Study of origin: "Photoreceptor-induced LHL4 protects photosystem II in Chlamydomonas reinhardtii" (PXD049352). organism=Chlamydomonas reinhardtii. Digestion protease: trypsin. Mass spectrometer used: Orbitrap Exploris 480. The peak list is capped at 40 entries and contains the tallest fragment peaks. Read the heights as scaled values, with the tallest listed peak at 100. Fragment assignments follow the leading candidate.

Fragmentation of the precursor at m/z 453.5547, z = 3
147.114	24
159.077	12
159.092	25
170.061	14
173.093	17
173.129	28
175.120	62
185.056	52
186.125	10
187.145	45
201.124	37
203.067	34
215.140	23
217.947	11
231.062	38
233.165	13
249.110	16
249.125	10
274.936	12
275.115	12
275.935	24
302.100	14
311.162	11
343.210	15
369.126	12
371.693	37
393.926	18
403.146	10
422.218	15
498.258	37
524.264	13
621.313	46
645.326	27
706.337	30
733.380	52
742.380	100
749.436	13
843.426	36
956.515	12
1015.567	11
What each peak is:
175.120: y1
498.258: y3
645.326: y4
742.380: y5
371.693: y5^2
843.426: y6
422.218: y6^2
956.515: y7
231.062: b2
302.100: b3
403.146: b4
203.067: a2
173.093: internal AT
187.145: internal TI-CO
215.140: internal TI
159.092: imm W
Putative peptide: DDATITPFWHR
ID confidence: very high, 99%
Alternatives: -
Formula: C62H87N17O18 | Theoretical neutral mass: 1357.6415 Da | Intensity explained: 52% | Backbone bonds with an ion: 8 of 10 | Protein: Uncharacterized protein (CHLRE_13g576850v5, A0A2K3D025) | Precursor neutral mass: 1357.642 Da | Order taken from the database: W9-H10